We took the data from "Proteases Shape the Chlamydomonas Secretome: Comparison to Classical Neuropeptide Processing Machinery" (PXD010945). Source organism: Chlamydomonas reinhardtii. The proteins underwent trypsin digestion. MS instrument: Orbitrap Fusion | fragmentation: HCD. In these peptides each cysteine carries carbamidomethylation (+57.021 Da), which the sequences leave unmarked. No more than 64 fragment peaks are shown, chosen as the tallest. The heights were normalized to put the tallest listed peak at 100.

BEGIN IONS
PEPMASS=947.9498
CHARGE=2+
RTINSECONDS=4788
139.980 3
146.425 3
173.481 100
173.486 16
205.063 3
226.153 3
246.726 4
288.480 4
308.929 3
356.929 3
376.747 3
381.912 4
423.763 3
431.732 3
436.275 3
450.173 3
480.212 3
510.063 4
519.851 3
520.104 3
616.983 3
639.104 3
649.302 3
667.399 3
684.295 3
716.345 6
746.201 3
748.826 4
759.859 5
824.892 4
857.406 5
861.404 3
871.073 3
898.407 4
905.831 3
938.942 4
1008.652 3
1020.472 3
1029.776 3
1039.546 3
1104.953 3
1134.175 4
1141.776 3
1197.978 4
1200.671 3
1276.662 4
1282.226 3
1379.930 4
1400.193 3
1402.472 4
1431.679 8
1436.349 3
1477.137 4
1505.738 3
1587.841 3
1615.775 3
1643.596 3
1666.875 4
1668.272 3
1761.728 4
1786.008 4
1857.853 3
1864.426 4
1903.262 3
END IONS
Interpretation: GGVYSPSVQYTLYDM(+15.99)AK, probability 0.90
PTMs: oxidation on M15
Explained intensity: 10%
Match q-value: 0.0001
Source protein: Uricase (CHLRE_12g504950v5, A0A2K3D311)
Annotated peaks: y4 at 480.212 | y12++ at 716.345 | y13++ at 759.859 | y7 at 857.406 | p-H2O++ at 938.942 | y8 at 1020.472 | y12 at 1431.679